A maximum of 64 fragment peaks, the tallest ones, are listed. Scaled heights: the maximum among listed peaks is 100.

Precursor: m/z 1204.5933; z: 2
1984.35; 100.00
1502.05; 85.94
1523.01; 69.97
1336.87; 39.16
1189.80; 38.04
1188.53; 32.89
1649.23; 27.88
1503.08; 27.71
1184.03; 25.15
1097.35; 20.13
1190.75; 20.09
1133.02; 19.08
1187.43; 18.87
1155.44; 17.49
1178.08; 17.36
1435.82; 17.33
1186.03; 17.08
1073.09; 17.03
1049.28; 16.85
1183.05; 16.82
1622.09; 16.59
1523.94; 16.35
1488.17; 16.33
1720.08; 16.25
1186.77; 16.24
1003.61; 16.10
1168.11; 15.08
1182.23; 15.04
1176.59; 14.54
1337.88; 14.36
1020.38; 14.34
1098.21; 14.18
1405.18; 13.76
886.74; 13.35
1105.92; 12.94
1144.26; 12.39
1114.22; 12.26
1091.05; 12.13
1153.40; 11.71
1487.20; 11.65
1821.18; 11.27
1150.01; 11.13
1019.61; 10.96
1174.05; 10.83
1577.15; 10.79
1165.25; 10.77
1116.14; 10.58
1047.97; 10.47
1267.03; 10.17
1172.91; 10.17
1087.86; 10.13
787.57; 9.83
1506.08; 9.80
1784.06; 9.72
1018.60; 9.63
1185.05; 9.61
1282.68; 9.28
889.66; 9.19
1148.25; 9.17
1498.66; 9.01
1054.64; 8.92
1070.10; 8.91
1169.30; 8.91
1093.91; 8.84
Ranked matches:
1. VVITGM(ox)GLVSVFGNDVDTYYDK | high
Modified residues: oxidation on M6; Calculated mass: 2407.1617 Da; Mass error: +4.3 ppm; Explained intensity: 41%; Bonds covered: 13 of 21; Source protein: 3-oxoacyl-[acyl-carrier-protein] synthase (SELMODRAFT_229853, D8QQ18); Residues: 20-41; Species: Selaginella moellendorffii; Measured neutral mass: 2407.172 Da; Stretches of unproven order: T4-L8, G13-N14, V16-D17, Y20-K22
Annotated peaks: {"b8 or y6-NH3": 787.57, "b9": 886.74, "y8": 1018.60, "y19^2": 1049.28, "b11": 1073.09, "y20^2": 1105.92, "y21^2": 1155.44, "y10": 1189.80, "y10 isotope": 1190.75, "y11": 1336.87, "y11 isotope": 1337.88, "y12": 1435.82, "b15-H2O": 1488.17, "b15": 1506.08, "y13": 1523.01, "y13 isotope": 1523.94, "y14": 1622.09, "b17": 1720.08, "b18": 1821.18, "b19": 1984.35}

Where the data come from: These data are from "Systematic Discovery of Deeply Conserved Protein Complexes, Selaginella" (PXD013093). Sampled organism(s): Selaginella moellendorffii. Sample conditions: run type: fraction series; material: green tissue; extract: native protein extract, size exclusion chromatography; fraction: SEC fraction 20. Protease used: trypsin. Instrument of acquisition: Orbitrap Fusion Lumos. Fragments were measured at unit resolution, so match them within 0.5 m/z.